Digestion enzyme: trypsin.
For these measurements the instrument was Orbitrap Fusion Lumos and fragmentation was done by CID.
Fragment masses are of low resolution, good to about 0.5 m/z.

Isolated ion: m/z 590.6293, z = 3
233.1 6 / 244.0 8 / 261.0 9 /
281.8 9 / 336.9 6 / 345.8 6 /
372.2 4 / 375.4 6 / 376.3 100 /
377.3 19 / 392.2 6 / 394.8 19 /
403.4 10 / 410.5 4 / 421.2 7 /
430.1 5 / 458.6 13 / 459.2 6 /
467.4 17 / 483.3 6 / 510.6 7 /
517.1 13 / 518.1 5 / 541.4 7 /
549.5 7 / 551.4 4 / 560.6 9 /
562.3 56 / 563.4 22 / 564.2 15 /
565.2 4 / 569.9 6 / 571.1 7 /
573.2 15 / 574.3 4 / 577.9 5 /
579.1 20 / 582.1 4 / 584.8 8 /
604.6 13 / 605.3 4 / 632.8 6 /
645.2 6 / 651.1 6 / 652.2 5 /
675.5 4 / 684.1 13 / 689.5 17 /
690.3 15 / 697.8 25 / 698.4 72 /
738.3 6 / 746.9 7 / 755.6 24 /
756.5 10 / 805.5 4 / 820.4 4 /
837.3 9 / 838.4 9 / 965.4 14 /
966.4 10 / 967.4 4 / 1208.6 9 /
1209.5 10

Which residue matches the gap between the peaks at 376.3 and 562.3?
The gap equals 186.0 and corresponds to tryptophan (W), which has a residue mass of 186.1.

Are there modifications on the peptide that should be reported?
Yes, namely a TMT 6/10/11-plex tag on K13.

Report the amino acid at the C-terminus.
That is lysine (K).

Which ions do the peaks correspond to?
y1: 376.3
y2: 562.3
y2++: 281.8
y3++: 345.8
y4: 805.5
y4++: 403.4
y5++: 467.4
y6++: 517.1
y7++: 560.6
y11++: 755.6
b2: 261.0
b3: 392.2
b6: 651.1
b7: 738.3
b8: 837.3
b9: 965.4
b9++: 483.3
b11: 1208.6
b11++: 604.6
b12++: 697.8
a2: 233.1
a4: 421.2
y1 isotope: 377.3
y2 isotope: 563.4
b9 isotope: 966.4

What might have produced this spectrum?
{"FIMGDSSVQDQWK(tmt)": "very strong"}

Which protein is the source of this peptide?
Tyrosine-protein phosphatase non-receptor type 1 (PTPN1, P18031), residues 280 to 292.